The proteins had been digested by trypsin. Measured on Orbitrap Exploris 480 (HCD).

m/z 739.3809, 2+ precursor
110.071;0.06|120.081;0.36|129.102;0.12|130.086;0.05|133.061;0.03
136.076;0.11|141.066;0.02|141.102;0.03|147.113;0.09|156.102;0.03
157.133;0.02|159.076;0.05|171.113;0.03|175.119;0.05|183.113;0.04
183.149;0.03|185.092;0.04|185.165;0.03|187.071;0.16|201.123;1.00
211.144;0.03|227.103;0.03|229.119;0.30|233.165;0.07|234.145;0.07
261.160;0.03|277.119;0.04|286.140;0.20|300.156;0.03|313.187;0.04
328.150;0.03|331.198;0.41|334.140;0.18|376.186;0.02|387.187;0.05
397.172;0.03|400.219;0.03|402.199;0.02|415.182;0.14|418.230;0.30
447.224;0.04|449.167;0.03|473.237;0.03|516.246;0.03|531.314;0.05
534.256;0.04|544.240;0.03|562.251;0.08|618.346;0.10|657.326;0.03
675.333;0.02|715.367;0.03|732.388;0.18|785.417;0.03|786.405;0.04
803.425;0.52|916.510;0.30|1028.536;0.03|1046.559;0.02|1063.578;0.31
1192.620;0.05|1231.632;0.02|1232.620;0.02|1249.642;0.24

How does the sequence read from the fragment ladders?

The neutral mass is 1476.747 Da for the 2+ precursor at m/z 739.3809.

y series from the C-terminal end, starting value H2O + H+ (19.018):
y1 147.113: +128.095 = K
y2 234.145: +87.032 = S
y3 331.198: +97.053 = P
y4 418.230: +87.032 = S
y5 531.314: +113.084 = L/I
y6 618.346: +87.032 = S
y7 732.388: +114.042 = N
y8 803.425: +71.037 = A
y9 916.510: +113.085 = L/I
y10 1063.578: +147.068 = F
y11 1192.620: +129.042 = E
y12 1249.642: +57.022 = G
From the final y ion to the full peptide (MH+): 228.11 = possibly D + L/I, or E + V, or M + P

From a start of one proton (1.007), the b ions read from the N-terminal end:
b2 229.119: +228.112 = possibly D + L/I, or E + V, or M + P
b3 286.140: +57.021 = G
b4 415.182: +129.042 = E
b5 562.251: +147.069 = F
b6 675.333: +113.082 = L/I

What the steps support is {228.112}GEFLANSLSPSK; they leave the rest open. L = Leu or Ile.

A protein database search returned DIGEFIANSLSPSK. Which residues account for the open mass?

Gap 228.112 -> DI (228.111)
Total: 1476.746 Da calculated, 1476.747 Da from the precursor.

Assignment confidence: firm, 99%
What each peak is:
mz,ion
147.113,y1
234.145,y2
331.198,y3
418.230,y4
531.314,y5
618.346,y6
732.388,y7
803.425,y8
916.510,y9
1063.578,y10
1192.620,y11
1249.642,y12
229.119,b2
286.140,b3
415.182,b4
562.251,b5
675.333,b6
129.102,y1-H2O
130.086,y1-NH3
313.187,y3-H2O
400.219,y4-H2O
715.367,y7-NH3
785.417,y8-H2O
786.405,y8-NH3
1046.559,y10-NH3
1231.632,y12-H2O
1232.620,y12-NH3
397.172,b4-H2O
544.240,b5-H2O
657.326,b6-H2O
201.123,a2
387.187,a4
534.256,a5
159.076,int. GE-CO
171.113,int. IG
185.092,int. SP
187.071,int. GE
233.165,int. FI-CO
261.160,int. FI
277.119,int. EF
300.156,int. IGE
334.140,int. GEF
402.199,int. NSLS
447.224,int. IGEF
120.081,imm(F)